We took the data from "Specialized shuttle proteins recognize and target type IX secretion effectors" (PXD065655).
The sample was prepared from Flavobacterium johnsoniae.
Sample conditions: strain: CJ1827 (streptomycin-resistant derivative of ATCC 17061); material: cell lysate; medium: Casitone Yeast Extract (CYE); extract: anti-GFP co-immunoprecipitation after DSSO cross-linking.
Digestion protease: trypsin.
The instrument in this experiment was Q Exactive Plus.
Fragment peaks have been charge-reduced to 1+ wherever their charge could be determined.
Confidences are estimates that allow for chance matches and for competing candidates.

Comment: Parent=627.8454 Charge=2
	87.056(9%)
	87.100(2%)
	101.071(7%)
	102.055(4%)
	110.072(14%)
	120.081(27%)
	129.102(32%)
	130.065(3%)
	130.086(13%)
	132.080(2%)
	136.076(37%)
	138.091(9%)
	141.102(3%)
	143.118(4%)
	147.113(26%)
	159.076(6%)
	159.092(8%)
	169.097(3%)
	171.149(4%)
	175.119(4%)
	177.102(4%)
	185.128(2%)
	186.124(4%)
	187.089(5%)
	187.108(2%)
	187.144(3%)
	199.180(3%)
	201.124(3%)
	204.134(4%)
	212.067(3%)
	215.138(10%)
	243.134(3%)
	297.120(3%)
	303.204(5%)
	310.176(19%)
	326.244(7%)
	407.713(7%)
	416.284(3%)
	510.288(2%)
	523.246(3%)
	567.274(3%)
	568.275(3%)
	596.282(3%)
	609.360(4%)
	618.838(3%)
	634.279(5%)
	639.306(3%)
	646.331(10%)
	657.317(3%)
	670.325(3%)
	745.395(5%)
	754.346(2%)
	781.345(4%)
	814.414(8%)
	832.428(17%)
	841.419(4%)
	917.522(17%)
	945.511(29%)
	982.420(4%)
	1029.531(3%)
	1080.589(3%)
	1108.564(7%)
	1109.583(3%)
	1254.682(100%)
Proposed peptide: RIGFD(+57.02)VSLYK
ID confidence: low, 40%
Next best: (+57.02)-RIGFDVSLYK [very low, 25%]; another sequence or form [very low, 35%]
Localization is not certain.
Observed mass: 1253.676 Da
Fragment annotation (first sequence): imm. F at 120.081, y1-H2O at 129.102, y1-NH3 at 130.086, imm. Y at 136.076, y1 at 147.113, y2 at 310.176, b7-H2O 2+ at 407.713, y4 at 510.288, y5 at 609.360, parent-H2O 2+ at 618.838, b5 at 646.331, b6 at 745.395, b7-H2O at 814.414, b7 at 832.428, a8 at 917.522, b8 at 945.511, b9 at 1108.564, parent at 1254.682